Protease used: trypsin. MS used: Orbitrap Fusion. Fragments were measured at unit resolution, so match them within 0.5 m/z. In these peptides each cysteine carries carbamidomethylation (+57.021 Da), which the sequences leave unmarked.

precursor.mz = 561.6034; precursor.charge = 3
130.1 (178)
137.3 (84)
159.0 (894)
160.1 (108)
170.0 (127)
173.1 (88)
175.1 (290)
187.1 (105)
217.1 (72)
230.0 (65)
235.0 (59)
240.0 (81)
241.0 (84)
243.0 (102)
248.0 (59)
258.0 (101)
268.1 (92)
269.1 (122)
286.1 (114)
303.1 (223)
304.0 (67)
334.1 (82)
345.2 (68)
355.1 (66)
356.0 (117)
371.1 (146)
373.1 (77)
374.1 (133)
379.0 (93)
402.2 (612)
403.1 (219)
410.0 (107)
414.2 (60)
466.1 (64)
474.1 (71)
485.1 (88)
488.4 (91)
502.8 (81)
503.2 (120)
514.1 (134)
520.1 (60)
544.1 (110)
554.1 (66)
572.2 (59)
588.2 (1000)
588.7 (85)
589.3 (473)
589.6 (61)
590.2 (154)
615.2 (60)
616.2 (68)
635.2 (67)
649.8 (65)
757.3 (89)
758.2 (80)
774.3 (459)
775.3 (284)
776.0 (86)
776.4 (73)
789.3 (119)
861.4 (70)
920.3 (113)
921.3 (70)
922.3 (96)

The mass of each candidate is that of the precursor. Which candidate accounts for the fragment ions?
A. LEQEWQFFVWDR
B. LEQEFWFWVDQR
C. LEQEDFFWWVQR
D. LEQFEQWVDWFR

Answer: C
Matching the b and y ions to the spectrum gives 3 for A, 4 for B, 9 for C and 4 for D.

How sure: firm
Identified fragments:
m/z 588.2: y4
m/z 159.0: immonium W
m/z 402.2: y3
m/z 774.3: y5
m/z 175.1: y1
m/z 775.3: y5 isotope
m/z 303.1: y2
m/z 403.1: y3 isotope
m/z 371.1: b3
m/z 286.1: y2-NH3
m/z 243.0: b2
m/z 757.3: y5-NH3
m/z 615.2: b5